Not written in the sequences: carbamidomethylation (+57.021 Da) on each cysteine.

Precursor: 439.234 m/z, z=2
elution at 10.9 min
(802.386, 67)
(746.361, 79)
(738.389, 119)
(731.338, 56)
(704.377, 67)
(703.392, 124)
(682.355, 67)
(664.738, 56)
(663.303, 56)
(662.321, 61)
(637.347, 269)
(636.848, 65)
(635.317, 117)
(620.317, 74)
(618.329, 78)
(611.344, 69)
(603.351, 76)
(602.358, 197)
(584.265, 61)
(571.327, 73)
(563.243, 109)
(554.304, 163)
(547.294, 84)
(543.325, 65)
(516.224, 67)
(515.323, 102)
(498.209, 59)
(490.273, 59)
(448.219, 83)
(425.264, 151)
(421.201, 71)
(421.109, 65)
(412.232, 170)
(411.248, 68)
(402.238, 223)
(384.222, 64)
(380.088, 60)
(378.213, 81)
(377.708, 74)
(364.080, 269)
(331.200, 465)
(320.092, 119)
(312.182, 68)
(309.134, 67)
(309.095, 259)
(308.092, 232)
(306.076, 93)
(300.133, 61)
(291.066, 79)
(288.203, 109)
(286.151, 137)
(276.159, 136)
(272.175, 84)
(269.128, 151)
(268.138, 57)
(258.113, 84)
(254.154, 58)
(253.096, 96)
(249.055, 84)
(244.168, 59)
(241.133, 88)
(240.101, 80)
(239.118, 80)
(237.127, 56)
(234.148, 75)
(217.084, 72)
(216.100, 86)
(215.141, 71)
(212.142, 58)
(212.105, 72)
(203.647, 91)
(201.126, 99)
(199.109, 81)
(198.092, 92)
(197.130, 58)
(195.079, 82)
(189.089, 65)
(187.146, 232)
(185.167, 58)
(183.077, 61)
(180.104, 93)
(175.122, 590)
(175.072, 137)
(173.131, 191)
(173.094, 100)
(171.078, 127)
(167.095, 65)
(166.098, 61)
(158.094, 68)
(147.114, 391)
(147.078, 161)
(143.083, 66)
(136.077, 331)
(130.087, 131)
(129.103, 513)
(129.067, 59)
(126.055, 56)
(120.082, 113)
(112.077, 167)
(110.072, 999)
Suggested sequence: SSTSIAPSK - 99%
PTMs: none
Elemental formula: C36H64N10O15
Monoisotopic mass: 876.4553 Da
Explained intensity: 20%
Cleavages seen: 7 of 8
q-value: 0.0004
Source protein: Ubiquitin carboxyl-terminal hydrolase 54 (USP54, Q70EL1)
Protein positions: 23-31
Taxon: Homo sapiens
Order not shown by the fragments: none
Annotated peaks: 129.10 -> y1-H2O, 331.20 -> y3, 147.11 -> y1, 402.24 -> y4, 602.36 -> y6, 147.08 -> a2, 175.07 -> b2, 130.09 -> y1-NH3, 515.32 -> y5, 258.11 -> b3-H2O, 234.15 -> y2, 384.22 -> y4-H2O

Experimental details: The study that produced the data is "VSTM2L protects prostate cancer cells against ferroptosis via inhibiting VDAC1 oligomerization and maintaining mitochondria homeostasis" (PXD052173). The material is from Homo sapiens. Anti-Flag immunoprecipitation with protein A/G agarose from LNCaP lysates, SDS-PAGE, Coomassie staining, excision of differential bands, in-gel digestion; LC-MS/MS on Q Exactive HF. Cleaved with trypsin. MS/MS on Q Exactive HF, fragmentation by HCD.